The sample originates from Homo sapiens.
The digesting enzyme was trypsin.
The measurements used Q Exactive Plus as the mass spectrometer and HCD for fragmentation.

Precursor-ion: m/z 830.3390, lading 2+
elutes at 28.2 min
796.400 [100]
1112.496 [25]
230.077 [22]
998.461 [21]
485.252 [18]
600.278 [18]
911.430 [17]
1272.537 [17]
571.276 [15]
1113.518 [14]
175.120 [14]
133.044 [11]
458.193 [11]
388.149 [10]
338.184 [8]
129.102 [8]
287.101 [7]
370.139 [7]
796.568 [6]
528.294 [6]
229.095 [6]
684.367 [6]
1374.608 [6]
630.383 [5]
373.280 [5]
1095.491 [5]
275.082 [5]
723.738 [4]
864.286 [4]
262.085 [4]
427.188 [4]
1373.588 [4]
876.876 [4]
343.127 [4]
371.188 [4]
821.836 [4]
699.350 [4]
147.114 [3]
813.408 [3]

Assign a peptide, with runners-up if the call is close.
NDGTC[Carbamidomethyl]NSDPVDFYR
Assignment confidence: almost certain

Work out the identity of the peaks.
| m/z | ion |
|---|---|
| 175.120 | y1 +R |
| 338.184 | y2 +Y |
| 485.252 | y3 +F |
| 600.278 | y4 +D |
| 699.350 | y5 +V |
| 796.400 | y6 +P |
| 911.430 | y7 +D |
| 998.461 | y8 +S |
| 1112.496 | y9 +N |
| 1272.537 | y10 +C[Carbamidomethyl] |
| 1373.588 | y11 +T |
| 230.077 | b2 +ND |
| 287.101 | b3 +G |
| 388.149 | b4 +T |
| 864.286 | b8 |
| 1095.491 | y9-17 |
| 370.139 | b4-18 |
| 821.836 | prec-17(2+) |
| 262.085 | internal TC[Carbamidomethyl] |
| 275.082 | internal C[Carbamidomethyl]N |
| 133.044 | immonium C(cam) |

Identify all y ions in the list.
y1, y2, y3, y4, y5, y6, y7, y8, y9, y10 and y11.

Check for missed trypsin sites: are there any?
Missed sites: 0.

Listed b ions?
b2, b3, b4 and b8.

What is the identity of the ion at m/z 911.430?
The peak at m/z 911.430 is assigned to y7, which represents the last 7 residues (DPVDFYR), charge 1+.